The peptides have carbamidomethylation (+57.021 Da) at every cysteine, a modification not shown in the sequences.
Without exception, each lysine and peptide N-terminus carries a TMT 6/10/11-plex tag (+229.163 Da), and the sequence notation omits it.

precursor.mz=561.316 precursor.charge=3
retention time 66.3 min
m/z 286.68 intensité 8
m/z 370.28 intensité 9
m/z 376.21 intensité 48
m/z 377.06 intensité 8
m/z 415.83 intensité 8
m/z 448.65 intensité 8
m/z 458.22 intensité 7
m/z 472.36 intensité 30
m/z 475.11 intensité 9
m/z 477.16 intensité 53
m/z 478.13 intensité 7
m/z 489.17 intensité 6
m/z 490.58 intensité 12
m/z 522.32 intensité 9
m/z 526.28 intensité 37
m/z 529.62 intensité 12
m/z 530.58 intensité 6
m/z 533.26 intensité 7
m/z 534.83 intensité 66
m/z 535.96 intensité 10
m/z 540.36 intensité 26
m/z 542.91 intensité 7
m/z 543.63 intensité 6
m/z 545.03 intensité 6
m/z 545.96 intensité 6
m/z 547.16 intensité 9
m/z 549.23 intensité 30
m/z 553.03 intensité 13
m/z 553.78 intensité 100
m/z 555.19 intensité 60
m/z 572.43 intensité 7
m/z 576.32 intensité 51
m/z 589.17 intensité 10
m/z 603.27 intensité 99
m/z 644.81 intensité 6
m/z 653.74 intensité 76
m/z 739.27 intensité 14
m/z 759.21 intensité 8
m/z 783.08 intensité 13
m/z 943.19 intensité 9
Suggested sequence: QTNCPLYVTK, 0.99
Calculated mass: 1680.9275 Da | Share of listed intensity explained: 58% | Backbone bonds with an ion: 6 of 9 | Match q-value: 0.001 | Cleavage: one end was not made by the enzyme | Order not fixed by the main ion series: Q1-C4
Peaks accounted for: y4^2 370.28, y1 376.21, y1+i 377.06, b5^2 415.83, b6^2 472.36, y6^2 475.11, y2 477.16, y2+i 478.13, b7^2 553.78, y3 576.32, b8^2 603.27, b9-H2O^2 644.81, b9^2 653.74, y4 739.27, b6 943.19

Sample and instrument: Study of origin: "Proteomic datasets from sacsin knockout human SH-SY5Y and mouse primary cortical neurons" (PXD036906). The sample was obtained from Mus musculus. Peptides were produced with trypsin as the protease. Peptide fragmentation: CID. Low-resolution MS/MS; allow 0.5 m/z on fragment masses.